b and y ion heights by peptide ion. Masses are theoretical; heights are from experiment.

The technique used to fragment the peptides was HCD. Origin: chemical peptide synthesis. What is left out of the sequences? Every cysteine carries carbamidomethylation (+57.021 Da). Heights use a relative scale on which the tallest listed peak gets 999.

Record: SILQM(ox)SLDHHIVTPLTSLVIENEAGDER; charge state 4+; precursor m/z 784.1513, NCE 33
175.119 <468>[y1] 201.123 <144>[b2] 304.162 <952>[y2] 314.207 <69>[b3] 419.188 <105>[y3]
476.210 <313>[y4] 547.247 <615>[y5] 589.301 <71>[b5] 676.290 <305>[y6] 746.385 <56>[b13^2+]
790.333 <873>[y7] 851.453 <139>[b15^2+] 901.977 <138>[b16^2+] 919.375 <999>[y8] 1002.035 <517>[b18^2+]
1032.459 <860>[y9] 1051.569 <143>[b19^2+] 1131.528 <168>[y10] 1390.715 <91>[b12] 1491.762 <93>[b13]

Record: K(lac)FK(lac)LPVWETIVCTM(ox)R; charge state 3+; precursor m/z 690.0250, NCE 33
175.119 <304>[y1] 212.105 <38>[y3^2+] 322.154 <37>[y2] 331.200 <23>[b4^2+] 348.192 <161>[b2]
379.726 <141>[b5^2+] 423.202 <148>[y3] 429.260 <58>[b6^2+] 522.300 <181>[b7^2+] 548.308 <914>[b3]
586.821 <55>[b8^2+] 637.345 <38>[b9^2+] 661.392 <999>[b4] 758.445 <634>[b5] 760.884 <97>[y12^2+]
857.513 <779>[b6] 860.942 <549>[y13^2+] 1043.592 <167>[b7] 1172.635 <66>[b8] 1273.683 <24>[b9]

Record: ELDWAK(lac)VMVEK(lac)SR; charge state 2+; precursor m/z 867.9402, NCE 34
175.119 <999>[y1] 243.134 <110>[b2] 262.151 <104>[y2] 358.161 <152>[b3] 462.267 <104>[y3]
591.310 <144>[y4] 690.378 <218>[y5] 821.419 <576>[y6] 920.487 <759>[y7] 1120.603 <788>[y8]
1191.640 <467>[y9] 1377.719 <173>[y10] 1492.746 <169>[y11] 1560.761 <246>[b12]

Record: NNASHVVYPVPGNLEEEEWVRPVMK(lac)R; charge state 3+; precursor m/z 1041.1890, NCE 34
175.119 <376>[y1] 229.093 <217>[b2] 300.130 <151>[b3] 387.162 <92>[b4] 524.221 <497>[b5]
572.326 <37>[y8^2+] 623.290 <546>[b6] 636.848 <57>[y9^2+] 701.369 <51>[y10^2+] 702.397 <271>[y5]
722.358 <335>[b7] 765.890 <47>[y11^2+] 885.421 <114>[b8] 886.954 <51>[y13^2+] 1021.012 <641>[y16^2+]
1070.546 <75>[y17^2+] 1081.542 <57>[b10] 1119.073 <999>[y18^2+] 1143.646 <67>[y8] 1200.604 <556>[y19^2+]
1250.139 <578>[y20^2+] 1272.688 <47>[y9] 1299.673 <281>[y21^2+] 1368.202 <56>[y22^2+]

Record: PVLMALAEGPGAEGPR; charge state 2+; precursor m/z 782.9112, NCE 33
175.119 <205>[y1] 197.128 <842>[b2] 272.172 <57>[y2] 310.213 <720>[b3] 329.193 <272>[y3]
441.253 <224>[b4] 458.236 <34>[y4] 512.290 <306>[b5] 586.294 <22>[y6] 625.374 <104>[b6]
683.347 <293>[y7] 696.411 <35>[b7] 740.369 <814>[y8] 869.411 <554>[y9] 940.448 <999>[y10]
1053.532 <778>[y11] 1124.569 <808>[y12] 1255.610 <580>[y13] 1368.694 <491>[y14] 1467.762 <45>[y15]